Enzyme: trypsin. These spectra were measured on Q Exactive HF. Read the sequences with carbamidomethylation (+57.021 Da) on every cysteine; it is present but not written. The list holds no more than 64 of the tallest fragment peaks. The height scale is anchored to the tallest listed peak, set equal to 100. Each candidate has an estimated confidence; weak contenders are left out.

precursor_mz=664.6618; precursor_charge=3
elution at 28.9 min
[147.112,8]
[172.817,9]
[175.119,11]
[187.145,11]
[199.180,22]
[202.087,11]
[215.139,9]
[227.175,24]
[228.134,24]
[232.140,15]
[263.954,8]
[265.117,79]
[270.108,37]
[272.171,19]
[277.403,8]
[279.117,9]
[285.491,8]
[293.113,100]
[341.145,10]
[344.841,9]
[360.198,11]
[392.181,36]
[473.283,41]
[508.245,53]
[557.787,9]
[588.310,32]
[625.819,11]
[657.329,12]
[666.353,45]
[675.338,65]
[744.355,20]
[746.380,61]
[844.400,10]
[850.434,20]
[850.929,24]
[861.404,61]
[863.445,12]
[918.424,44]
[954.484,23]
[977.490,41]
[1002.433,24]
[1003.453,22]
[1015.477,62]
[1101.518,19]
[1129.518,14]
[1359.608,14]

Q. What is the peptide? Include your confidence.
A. YEVLKTENPGDASDLQGR (0.99)

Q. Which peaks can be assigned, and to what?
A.
175.119  y1
232.140  y2
265.117  a2
270.108  internal PGD
293.113  b2
341.145  internal ENP
360.198  y3
392.181  b3
473.283  y4
508.245  y10^2
588.310  y5
657.329  y6-18
675.338  y6
744.355  y14^2
746.380  y7
850.434  y16^2
850.929  y16^2+i
861.404  y8
863.445  b7
918.424  y9
977.490  b8
1015.477  y10
1129.518  y11
1359.608  y13

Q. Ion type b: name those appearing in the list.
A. b2, b3, b7 and b8.

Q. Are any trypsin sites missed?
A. 1, C-terminal to K5.

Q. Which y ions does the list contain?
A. y1, y2, y3, y4, y5, y6, y7, y8, y9, y10, y11, y13, y14 and y16.